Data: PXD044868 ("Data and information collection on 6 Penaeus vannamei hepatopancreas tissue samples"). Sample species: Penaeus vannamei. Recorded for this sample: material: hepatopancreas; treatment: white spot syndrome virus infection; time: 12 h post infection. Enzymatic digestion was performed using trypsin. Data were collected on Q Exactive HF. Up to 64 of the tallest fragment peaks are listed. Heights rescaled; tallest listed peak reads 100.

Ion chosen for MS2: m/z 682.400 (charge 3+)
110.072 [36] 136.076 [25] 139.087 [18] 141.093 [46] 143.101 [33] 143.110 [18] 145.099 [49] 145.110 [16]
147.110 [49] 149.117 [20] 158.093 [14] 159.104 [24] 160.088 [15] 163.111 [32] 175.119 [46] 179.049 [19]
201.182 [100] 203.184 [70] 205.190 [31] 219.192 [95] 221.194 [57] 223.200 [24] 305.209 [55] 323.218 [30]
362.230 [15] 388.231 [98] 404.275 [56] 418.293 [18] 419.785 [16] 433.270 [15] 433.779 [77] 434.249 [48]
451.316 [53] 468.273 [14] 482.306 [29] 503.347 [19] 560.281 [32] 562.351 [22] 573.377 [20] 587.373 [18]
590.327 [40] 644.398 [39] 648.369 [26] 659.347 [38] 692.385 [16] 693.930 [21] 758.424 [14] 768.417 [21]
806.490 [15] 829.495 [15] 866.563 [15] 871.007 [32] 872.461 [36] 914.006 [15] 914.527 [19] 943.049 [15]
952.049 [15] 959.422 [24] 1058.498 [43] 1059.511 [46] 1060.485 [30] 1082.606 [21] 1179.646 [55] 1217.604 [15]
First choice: (+304.21)-EK(+304.21)PPINVVGDVGGR
Conf.: near certain
PTMs: an iTRAQ 8-plex tag on the N-terminus and an iTRAQ 8-plex tag on K2
Explained intensity: 32%
Bonds covered: 9 of 13
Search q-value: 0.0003
Taxon: Penaeus vannamei
Observed mass: 2044.178 Da
Fragment matches: 158.093 is y1-NH3; 175.119 is y1; 388.231 is y4; 433.779 is b2(2+); 434.249 is b1; 482.306 is b3(2+); 560.281 is y6; 587.373 is b5(2+); 590.327 is y12(2+); 644.398 is b6(2+); 659.347 is y7; 693.930 is b7(2+); 758.424 is y8; 806.490 is y13(2+); 829.495 is b10(2+); 866.563 is b2; 872.461 is y9; 1082.606 is y11; 1179.646 is y12